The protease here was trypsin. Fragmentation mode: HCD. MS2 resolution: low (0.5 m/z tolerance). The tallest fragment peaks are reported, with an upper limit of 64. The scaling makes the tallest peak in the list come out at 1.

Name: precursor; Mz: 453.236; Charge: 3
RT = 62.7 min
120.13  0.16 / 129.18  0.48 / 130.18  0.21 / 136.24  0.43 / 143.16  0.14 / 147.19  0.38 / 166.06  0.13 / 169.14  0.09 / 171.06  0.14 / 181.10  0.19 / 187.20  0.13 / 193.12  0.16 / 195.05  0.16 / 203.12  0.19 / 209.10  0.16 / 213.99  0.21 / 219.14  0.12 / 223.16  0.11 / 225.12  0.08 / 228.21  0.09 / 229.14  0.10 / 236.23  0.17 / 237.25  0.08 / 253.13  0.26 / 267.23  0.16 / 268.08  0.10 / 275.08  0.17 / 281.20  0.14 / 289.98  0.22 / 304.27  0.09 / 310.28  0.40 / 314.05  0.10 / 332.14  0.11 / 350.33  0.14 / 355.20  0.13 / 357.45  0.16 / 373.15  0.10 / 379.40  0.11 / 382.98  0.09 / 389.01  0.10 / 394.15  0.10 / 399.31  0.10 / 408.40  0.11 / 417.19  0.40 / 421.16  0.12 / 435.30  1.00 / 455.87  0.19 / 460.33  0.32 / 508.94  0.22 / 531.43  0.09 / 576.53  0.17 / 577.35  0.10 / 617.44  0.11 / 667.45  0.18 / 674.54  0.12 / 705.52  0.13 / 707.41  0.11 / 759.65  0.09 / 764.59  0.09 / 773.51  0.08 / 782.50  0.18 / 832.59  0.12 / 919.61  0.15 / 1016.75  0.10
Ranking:
1) GAVNPHDLLMYK (0.99)
Formula: C61H96N16O17S; Calculated monoisotopic mass: 1356.6860 Da; Intensity explained: 27%; Bond coverage: 8 of 11; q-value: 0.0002; Protein: DNA-directed RNA polymerase subunit beta' (rpoC, Q9RVW0)
Peak annotations:
147.19 y1
310.28 y2
667.45 y5
782.50 y6
919.61 y7
460.33 y7++
1016.75 y8
508.94 y8++
129.18 b2
228.21 b3
136.24 immonium Y